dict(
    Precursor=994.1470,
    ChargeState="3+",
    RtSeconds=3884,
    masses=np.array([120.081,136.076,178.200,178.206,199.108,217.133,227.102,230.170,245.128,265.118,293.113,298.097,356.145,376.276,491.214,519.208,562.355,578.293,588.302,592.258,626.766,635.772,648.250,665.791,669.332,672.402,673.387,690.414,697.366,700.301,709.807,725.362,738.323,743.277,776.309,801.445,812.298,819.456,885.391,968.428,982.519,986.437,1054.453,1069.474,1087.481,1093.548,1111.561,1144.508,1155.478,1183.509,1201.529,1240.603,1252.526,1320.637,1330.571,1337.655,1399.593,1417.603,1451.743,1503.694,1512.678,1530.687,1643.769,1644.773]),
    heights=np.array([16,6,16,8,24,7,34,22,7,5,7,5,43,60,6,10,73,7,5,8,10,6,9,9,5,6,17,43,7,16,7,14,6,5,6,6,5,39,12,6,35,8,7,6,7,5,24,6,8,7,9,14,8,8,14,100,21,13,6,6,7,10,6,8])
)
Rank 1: FPTLEHC[Carbamidomethyl]TTGGESLLPEEYEQWK[TMT6plex]
Certainty: very high
Elemental formula: C131[13C]4H199N30[15N]O43S
Calculated monoisotopic mass: 2979.4163 Da
Precursor mass error: +1.0 ppm
Matched intensity: 90%
Bonds covered: 19 of 22
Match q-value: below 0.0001
Organism: Mus musculus
Precursor neutral mass: 2979.419 Da
Explained peaks:
| m/z | ion |
|---|---|
| 1337.655 | y8 |
| 562.355 | y2 |
| 376.276 | y1 |
| 690.414 | y3 |
| 356.145 | PEE internal |
| 819.456 | y4 |
| 982.519 | y5 |
| 227.102 | PE internal |
| 1111.561 | y6 |
| 199.108 | PT internal |
| 230.170 | tag ion |
| 1399.593 | b13-H2O |
| 673.387 | y3-NH3 |
| 120.081 | Imm-F |
| 700.301 | b13-H2O^2 |
| 1240.603 | y7 |
| 1330.571 | b12 |
| 725.362 | b6 |
| 1417.603 | b13 |
| 885.391 | b7 |
| 1530.687 | b14 |
| 519.208 | PEEY internal |
| 1201.529 | b11 |
| 648.250 | PEEYE internal |
| 665.791 | b12^2 |
| 1320.637 | y8-NH3 |
| 592.258 | b11-H2O^2 |
| 986.437 | b8 |
| 1644.773 | b15 iso1 |
| 1512.678 | b14-H2O |
| 217.133 | a2 |
| 697.366 | a6 |
| 1087.481 | b9 |
| 293.113 | EY internal |
| 1183.509 | b11-H2O |
| 245.128 | b2 |
| 578.293 | PTLEH internal |
| 672.402 | y3-H2O |
| 1643.769 | b15 |
| 1069.474 | b9-H2O |
| 738.323 | PTLEHC[Carbamidomethyl] internal |
| 801.445 | y4-H2O |
| 136.076 | Imm-Y |
| 1144.508 | b10 |
| 776.309 | PEEYEQ internal |
| 968.428 | b8-H2O |
| 669.332 | y8^2 |
| 265.118 | EY-CO internal |
| 588.302 | b5 |
| 298.097 | HC[Carbamidomethyl] internal |
| 1093.548 | y6-H2O |

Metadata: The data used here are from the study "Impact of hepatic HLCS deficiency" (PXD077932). Sample origin: Mus musculus. Experimental condition: run type: fraction series; material: liver; genotype: Hlcs floxed; time: 24 h fasted; tmt mix: eGFP-injected control and iCre-injected Hlcs liver knockout; fraction: 17. The digestion used trypsin. Instrument and fragmentation method: Orbitrap Fusion Lumos, HCD.